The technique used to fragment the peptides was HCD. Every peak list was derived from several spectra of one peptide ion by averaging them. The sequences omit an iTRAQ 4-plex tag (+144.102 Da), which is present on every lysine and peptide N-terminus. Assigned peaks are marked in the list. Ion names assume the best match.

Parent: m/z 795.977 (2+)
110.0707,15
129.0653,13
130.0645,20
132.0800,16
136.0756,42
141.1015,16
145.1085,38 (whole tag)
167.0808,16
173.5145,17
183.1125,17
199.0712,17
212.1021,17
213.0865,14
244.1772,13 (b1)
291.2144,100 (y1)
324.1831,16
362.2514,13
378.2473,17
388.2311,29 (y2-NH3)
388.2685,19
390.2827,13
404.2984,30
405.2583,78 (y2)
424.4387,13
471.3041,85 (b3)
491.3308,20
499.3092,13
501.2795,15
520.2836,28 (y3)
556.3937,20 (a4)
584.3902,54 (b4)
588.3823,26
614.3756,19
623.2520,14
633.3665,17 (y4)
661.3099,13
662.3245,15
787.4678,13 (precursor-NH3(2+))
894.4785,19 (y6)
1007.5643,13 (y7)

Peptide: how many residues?
The peptide has 11 residues.

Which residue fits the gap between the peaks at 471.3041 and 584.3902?
Gap 113.0861: leucine or isoleucine (L/I), residue mass 113.0841.

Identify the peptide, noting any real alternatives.
VINIINFLDNK (prob. 99%)

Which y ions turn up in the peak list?
y1, y2, y3, y4, y6 and y7.

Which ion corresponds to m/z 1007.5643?
m/z 1007.5643 corresponds to y7, i.e. the last 7 residues (INFLDNK), charge 1+.

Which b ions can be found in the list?
b1, b3 and b4.